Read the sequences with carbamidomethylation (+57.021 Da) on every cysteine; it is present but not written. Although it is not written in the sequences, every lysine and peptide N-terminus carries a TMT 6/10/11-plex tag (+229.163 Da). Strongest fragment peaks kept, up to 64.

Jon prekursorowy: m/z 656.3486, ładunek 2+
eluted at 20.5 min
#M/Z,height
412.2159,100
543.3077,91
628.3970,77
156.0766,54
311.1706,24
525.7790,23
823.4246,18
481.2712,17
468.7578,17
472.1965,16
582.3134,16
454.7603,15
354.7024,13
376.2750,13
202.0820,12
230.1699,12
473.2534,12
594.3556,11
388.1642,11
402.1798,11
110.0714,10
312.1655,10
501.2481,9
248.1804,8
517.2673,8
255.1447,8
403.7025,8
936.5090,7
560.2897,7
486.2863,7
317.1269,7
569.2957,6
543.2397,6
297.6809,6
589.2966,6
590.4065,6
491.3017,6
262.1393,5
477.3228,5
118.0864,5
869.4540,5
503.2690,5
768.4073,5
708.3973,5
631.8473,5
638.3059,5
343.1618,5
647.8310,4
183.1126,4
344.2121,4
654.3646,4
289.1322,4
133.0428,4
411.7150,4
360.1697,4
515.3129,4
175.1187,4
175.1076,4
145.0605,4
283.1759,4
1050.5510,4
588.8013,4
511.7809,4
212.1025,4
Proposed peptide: NHLNDLNSGV - almost certain
PTMs: only the fixed ones
Theoretical neutral mass: 1310.6782 Da
Bond coverage: 9 of 9
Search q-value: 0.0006
Order taken from the database: none
Fragment matches: imm(H) at 110.07; y1 at 118.09; y2 at 175.11; tag ion at 230.17; y3 at 262.14; internal LND at 343.16; b1 at 344.21; b5-NH3++ at 403.70; b5++ at 412.22; b6++ at 468.76; b2 at 481.27; b7-NH3++ at 517.27; b7++ at 525.78; b8-H2O++ at 560.29; b8++ at 569.30; b9-H2O++ at 588.80; b9-NH3++ at 589.30; b3 at 594.36; parent-NH3++ at 647.83; b4 at 708.40; b5 at 823.42; b6 at 936.51; b7 at 1050.55

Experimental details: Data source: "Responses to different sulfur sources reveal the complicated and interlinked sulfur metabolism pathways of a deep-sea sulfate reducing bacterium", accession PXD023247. Sample organism: Oceanidesulfovibrio marinus. The sample: run type: fraction series; strain: CS1; material: cells. The protease here was trypsin. Fragmentation by HCD; spectra measured on Q Exactive Plus.